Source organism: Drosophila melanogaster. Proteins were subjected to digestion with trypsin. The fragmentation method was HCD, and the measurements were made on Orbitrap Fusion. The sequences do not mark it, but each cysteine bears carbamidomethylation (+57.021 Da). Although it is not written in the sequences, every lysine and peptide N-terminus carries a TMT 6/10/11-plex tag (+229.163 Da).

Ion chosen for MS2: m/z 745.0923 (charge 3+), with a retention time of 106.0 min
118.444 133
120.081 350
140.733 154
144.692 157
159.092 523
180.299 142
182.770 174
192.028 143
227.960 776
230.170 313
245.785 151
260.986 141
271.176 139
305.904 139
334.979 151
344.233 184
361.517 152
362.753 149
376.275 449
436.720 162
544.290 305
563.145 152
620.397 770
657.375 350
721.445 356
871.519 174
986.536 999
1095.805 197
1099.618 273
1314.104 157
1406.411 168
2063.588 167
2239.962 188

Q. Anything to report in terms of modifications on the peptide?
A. Nope.

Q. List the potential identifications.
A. ENAILTDIWNITPFK (99%)

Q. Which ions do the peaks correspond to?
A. immonium F at 120.081, immonium W at 159.092, whole tag at 230.170, y1 at 376.275, b3 at 544.290, y3 at 620.397, b4 at 657.375, y4 at 721.445, b7 at 986.536, b8 at 1099.618

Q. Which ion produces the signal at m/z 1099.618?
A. You are looking at b8 at m/z 1099.618, which corresponds to the first 8 residues (ENAILTDI), charge 1+.

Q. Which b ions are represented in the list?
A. b3, b4, b7 and b8.

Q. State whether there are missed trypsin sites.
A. None were missed.